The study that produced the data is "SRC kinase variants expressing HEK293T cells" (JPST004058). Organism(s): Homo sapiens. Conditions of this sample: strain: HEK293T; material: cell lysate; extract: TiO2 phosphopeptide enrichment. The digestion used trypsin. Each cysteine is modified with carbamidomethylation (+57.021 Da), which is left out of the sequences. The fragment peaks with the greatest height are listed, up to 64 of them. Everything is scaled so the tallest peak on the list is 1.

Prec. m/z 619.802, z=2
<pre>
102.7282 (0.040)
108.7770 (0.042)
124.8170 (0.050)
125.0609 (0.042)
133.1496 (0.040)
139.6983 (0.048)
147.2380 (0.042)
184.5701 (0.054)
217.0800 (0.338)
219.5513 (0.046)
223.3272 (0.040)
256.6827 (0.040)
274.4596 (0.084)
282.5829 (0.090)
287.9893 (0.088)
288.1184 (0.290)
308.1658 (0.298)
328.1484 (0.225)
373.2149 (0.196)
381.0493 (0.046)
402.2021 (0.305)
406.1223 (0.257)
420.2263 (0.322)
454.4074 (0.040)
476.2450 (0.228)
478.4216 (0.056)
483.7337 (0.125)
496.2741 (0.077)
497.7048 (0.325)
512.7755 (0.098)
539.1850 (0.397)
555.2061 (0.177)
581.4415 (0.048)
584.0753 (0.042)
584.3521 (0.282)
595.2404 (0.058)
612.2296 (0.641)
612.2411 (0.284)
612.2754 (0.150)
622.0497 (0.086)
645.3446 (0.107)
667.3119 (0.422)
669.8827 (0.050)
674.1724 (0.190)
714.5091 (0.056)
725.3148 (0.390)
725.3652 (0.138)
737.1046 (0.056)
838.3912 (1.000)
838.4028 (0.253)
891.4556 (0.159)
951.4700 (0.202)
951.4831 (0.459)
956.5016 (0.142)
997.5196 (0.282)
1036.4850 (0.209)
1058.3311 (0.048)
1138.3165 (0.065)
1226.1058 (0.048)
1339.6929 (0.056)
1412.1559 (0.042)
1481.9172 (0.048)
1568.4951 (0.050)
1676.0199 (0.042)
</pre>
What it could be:
1) TDAILLGHY[+79.9663]R: 0.99
Modified residues: phosphorylation on Y9
Molecular formula: C52H84N15O18P
Explained intensity: 27%
Backbone bonds with an ion: 6 of 9
Protein match: F-box only protein 9 (FBXO9, Q9UK97)
Protein positions: 331-340
Residues whose order the peaks leave open: T1-D2, H8-R10
Peak annotations: {"555.21": "y3", "612.23": "y4", "725.31": "y5", "838.40": "y6", "951.48": "y7", "476.25": "y7^2", "217.08": "b2", "288.12": "b3", "496.27": "b5-18"}